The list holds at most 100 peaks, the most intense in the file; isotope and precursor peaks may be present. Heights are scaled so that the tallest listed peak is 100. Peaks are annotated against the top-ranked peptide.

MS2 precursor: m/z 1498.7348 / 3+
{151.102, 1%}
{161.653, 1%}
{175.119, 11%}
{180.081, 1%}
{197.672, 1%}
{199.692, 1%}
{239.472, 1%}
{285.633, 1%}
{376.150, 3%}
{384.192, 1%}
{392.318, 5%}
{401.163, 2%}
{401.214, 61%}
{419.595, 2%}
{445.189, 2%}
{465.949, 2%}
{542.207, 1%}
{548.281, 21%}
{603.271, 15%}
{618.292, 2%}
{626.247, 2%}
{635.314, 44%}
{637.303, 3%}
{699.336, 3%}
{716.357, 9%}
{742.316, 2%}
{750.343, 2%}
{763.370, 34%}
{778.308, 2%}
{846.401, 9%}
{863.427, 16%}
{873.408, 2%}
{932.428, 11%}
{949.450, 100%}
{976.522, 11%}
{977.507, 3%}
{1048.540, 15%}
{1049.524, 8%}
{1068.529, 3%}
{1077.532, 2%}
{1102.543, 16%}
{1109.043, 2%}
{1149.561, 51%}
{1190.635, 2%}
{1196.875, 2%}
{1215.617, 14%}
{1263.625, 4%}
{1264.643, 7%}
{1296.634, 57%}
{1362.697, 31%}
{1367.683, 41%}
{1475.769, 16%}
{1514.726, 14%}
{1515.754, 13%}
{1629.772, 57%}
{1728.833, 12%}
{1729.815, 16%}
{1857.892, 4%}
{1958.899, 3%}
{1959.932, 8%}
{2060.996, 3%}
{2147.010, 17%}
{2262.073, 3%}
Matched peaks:
175.119 y1+
401.214 y3+
548.281 y4+
635.314 y5+
763.370 y6+
949.450 y7+
1149.561 y9+
1296.634 y10+
1367.683 y11+
1514.726 y12+
1629.772 y13+
1728.833 y14+
1857.892 y15+
1958.899 y16+
2147.010 y18+
750.343 b6+
863.427 b7+
976.522 b8+
1263.625 b11+
1362.697 b12+
1475.769 b13+
384.192 y3-NH3+
932.428 y7-NH3+
618.292 b5-H2O+
846.401 b7-NH3+
376.150 int PYD
445.189 int SLDE
716.357 int PYDNII
Top hit: FLPYDNIITDAVLSLDEDTVLSTTEVDFAFTVWQSFPER
Est. probability: 99%
Alternative assignments: none found
Mods: none | Elemental formula: C207H305N45O67 | Calculated mass: 4493.1842 Da | Mass error: -0.4 ppm | Matched intensity: 79% | Bond coverage: 21 of 38 | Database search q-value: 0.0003 | Protein: Exostosin-1 (EXT1, Q16394) | Position in protein: 550-588 | Taxon: Homo sapiens | Precursor neutral mass: 4493.183 Da | Order taken from the database: F1-N6, T9-A11, S14-L21, S22-T23, T31-V32, P37-E38

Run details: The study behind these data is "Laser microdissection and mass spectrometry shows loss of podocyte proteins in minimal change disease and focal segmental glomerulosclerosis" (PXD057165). Taxonomy: Homo sapiens. Experimental condition: material: kidney glomeruli (laser-microdissected, FFPE biopsy); clinical group: membranous nephropathy. For digestion, trypsin was used. The instrument used was Q Exactive.